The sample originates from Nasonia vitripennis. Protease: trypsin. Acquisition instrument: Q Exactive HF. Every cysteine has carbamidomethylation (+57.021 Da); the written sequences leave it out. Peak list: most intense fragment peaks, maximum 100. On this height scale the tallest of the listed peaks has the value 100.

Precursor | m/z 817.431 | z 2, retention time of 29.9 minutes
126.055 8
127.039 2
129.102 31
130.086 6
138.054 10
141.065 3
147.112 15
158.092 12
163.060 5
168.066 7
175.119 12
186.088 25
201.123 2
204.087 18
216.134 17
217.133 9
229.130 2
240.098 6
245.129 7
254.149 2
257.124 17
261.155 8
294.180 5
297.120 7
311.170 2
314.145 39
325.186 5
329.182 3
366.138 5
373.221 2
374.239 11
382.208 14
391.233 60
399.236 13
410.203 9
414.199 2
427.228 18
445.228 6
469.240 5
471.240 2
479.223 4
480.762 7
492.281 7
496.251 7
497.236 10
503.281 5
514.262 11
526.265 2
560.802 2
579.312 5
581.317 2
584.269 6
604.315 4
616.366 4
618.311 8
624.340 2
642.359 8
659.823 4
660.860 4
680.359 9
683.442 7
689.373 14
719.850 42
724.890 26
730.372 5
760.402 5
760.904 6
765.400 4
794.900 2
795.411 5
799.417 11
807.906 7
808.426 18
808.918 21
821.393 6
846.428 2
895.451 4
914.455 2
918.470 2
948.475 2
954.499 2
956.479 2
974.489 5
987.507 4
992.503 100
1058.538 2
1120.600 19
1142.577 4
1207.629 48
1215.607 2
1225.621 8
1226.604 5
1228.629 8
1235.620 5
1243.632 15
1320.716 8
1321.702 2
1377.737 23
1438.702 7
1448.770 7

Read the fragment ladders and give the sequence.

A precursor at m/z 817.431 with charge 2+ means a neutral mass of 1632.847 Da.

y ions read from the C-terminal end; the starting point is water plus a proton (19.018):
y1 147.112: +128.094 = K
y2 294.180: +147.068 = F
y3 391.233: +97.053 = P
y4 492.281: +101.048 = T
y5 579.312: +87.031 = S
y6 680.359: +101.047 = T
y7 808.426: +128.067 = Q
y8 895.451: +87.025 = S
y9 992.503: +97.052 = P
y10 1120.600: +128.097 = K
y11 1207.629: +87.029 = S
y12 1320.716: +113.087 = L/I
y13 1377.737: +57.021 = G
y14 1448.770: +71.033 = A
Final y -> MH+: 185.08 = a gap consistent with A + N, or G + Q

The b series goes from the N-terminus, and its starting value is a proton (1.007):
b2 186.088: +185.081 = a gap consistent with A + N, or G + Q
b3 257.124: +71.036 = A
b4 314.145: +57.021 = G
b5 427.228: +113.083 = L/I
b6 514.262: +87.034 = S
b7 642.359: +128.097 = K
b ion 954.499: +312.140 = a gap, left open
b ion 1142.577: +188.078 = a gap consistent with G + M, or S + T
b ion 1243.632: +101.055 = T
The gap from the last b ion to the whole peptide (MH+, less water) is 372.21, which corresponds to a gap, left open

Partial sequence: {185.081}AGLSKPSQTSTPFK. Mass does not tell L from I, so L stands for either.

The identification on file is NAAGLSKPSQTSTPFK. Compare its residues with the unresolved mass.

- NA: calculated 185.080, observed 185.081
The whole peptide comes to 1632.847 Da, against 1632.847 measured.

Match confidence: very strong, 99%
Labelled peaks:
* 129.10 = y1-H2O+
* 130.09 = y1-NH3+
* 147.11 = y1+
* 158.09 = a2+
* 186.09 = b2+
* 201.12 = internal LS
* 216.13 = internal SK
* 217.13 = internal PF-CO
* 229.13 = a3+
* 240.10 = b3-NH3+
* 245.13 = internal PF
* 257.12 = b3+
* 294.18 = y2+
* 297.12 = b4-NH3+
* 314.15 = b4+
* 329.18 = internal AGLS
* 373.22 = y3-H2O+
* 391.23 = y3+
* 399.24 = a5+
* 410.20 = b5-NH3+
* 414.20 = internal PSQT
* 427.23 = b5+
* 469.24 = b10-NH3++
* 492.28 = y4+
* 496.25 = b6-H2O+
* 497.24 = b6-NH3+
* 514.26 = b6+
* 560.80 = y10++
* 579.31 = y5+
* 604.32 = y11++
* 624.34 = b7-H2O+
* 642.36 = b7+
* 660.86 = y12++
* 680.36 = y6+
* 689.37 = y13++
* 724.89 = y14++
* 760.40 = y15++
* 760.90 = y15++ M+1
* 808.43 = y7+
* 808.92 = p-NH3++
* 895.45 = y8+
* 954.50 = b10+
* 974.49 = y9-H2O+
* 992.50 = y9+
* 1120.60 = y10+
* 1142.58 = b12+
* 1207.63 = y11+
* 1225.62 = b13-H2O+
* 1226.60 = b13-NH3+
* 1243.63 = b13+
* 1320.72 = y12+
* 1377.74 = y13+
* 1448.77 = y14+